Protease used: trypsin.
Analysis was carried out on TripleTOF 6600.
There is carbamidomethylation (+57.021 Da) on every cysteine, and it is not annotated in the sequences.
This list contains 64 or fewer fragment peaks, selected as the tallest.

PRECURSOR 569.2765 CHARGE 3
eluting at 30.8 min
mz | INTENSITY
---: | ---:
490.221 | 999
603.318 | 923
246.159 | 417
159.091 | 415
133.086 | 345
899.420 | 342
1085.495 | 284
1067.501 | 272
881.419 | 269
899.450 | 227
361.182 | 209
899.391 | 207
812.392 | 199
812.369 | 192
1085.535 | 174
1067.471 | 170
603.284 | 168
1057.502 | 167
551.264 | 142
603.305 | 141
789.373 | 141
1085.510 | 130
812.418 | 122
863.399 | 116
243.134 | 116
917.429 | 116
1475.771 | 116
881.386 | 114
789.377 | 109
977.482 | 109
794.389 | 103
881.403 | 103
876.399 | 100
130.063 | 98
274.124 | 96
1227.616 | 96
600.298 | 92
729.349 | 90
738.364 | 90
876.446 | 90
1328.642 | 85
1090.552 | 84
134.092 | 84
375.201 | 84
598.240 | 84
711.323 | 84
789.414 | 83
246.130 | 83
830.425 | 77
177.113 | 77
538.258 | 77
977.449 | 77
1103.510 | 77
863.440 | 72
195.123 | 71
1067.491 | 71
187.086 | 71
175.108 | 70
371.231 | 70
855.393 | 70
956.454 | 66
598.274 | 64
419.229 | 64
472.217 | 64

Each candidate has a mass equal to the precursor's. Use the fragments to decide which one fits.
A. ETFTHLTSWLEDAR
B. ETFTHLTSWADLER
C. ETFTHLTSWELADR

The answer is A, ETFTHLTSWLEDAR. Number of matched b and y ions: 16 for A, 13 for B and 14 for C.

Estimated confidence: 0.99
Peak assignments:
mz,ion
159.09,immonium W
243.13,LE internal
246.16,y2
361.18,y3
472.22,y4-H2O
490.22,y4
598.27,b5-H2O
603.31,y5
711.32,b6-H2O
729.35,b6
738.36,y12^2
789.38,y6
812.39,b7-H2O
830.43,b7
876.40,y7
899.42,b8-H2O
917.43,b8
977.48,y8
1085.51,b9-H2O
1090.55,y9
1103.51,b9
1227.62,y10
1328.64,y11
1475.77,y12